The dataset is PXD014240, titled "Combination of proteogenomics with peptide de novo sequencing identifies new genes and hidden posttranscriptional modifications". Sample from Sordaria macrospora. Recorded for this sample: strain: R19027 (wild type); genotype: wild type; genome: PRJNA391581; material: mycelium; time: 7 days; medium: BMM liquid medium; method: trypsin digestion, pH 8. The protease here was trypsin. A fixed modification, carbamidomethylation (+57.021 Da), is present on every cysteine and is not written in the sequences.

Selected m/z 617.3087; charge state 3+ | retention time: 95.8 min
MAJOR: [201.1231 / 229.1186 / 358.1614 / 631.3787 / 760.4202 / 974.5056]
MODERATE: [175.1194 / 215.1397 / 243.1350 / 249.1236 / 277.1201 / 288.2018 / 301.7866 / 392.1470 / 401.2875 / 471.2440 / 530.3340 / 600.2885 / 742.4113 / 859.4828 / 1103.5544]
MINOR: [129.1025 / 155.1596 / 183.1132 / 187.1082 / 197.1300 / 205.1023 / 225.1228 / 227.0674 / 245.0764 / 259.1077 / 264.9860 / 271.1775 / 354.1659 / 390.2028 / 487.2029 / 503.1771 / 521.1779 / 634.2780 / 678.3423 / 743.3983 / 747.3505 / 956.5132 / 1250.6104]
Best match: DLEIEFEDVETEIIR
Posterior probability: 99%
Not ruled out: none in contention
Modifications: none; Calculated mass: 1848.8993 Da; Precursor mass error: +2.7 ppm; Matched intensity: 92%; Backbone bonds with an ion: 13 of 14; From protein: Nap family protein (SMACR_02618, A0A8S9A0E1); Organism: Sordaria macrospora; Measured neutral mass: 1848.904 Da; Order not fixed by the main ion series: D1-L2
Annotation: y1 at 175.1194, a2 at 201.1231, int LE-CO at 215.1397, int LE-H2O at 225.1228, int ED-H2O at 227.0674, b2 at 229.1186, int LE at 243.1350, int ED at 245.0764, int EF-CO at 249.1236, int EF-H2O at 259.1077, y2-NH3 at 271.1775, int EF at 277.1201, y2 at 288.2018, b3 at 358.1614, int IEF at 390.2028, int FED at 392.1470, y3 at 401.2875, b4 at 471.2440, y4 at 530.3340, b5 at 600.2885, y5 at 631.3787, y6-H2O at 742.4113, y6-NH3 at 743.3983, b6 at 747.3505, y6 at 760.4202, y7 at 859.4828, y8-H2O at 956.5132, y8 at 974.5056, y9 at 1103.5544, y10 at 1250.6104